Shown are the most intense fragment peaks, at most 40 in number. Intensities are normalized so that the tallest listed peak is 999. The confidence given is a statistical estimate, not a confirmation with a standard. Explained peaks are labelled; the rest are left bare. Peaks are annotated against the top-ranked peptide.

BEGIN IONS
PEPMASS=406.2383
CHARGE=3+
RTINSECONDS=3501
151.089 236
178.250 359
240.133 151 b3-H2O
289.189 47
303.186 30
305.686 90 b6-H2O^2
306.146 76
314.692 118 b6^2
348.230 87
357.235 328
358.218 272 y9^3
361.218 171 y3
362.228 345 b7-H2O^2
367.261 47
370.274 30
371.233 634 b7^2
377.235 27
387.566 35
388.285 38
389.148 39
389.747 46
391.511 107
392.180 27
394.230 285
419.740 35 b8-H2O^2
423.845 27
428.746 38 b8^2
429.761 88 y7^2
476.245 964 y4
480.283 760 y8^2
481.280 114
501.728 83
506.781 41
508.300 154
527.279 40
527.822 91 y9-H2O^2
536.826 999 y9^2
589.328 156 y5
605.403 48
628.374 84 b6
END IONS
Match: GSLTRLLDSVR
Confidence: 99%
Mods: none
Formula: C51H93N17O17
Error: -0.4 ppm
Matched intensity: 68%
Backbone bonds with an ion: 6 of 10
Protein: Gem-associated protein 4 (GEMIN4, P57678)
Protein positions: 945-955
Taxon: Homo sapiens
Order not fixed by the main ion series: G1-S2, R5-L6, S9-R11

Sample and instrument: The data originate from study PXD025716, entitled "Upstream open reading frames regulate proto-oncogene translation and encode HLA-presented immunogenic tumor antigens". The sample was obtained from Homo sapiens. The sample: material: CD34-enriched hematopoietic progenitor cells from mobilized blood; clinical group: benign (no hematological malignancy); extract: HLA class I peptides (W6/32 immunoaffinity); method: nano-LC-MS/MS, Orbitrap Fusion Lumos, CID, positive. The peptides under study were measured in the absence of a protease digestion step. The fragments were produced by CID.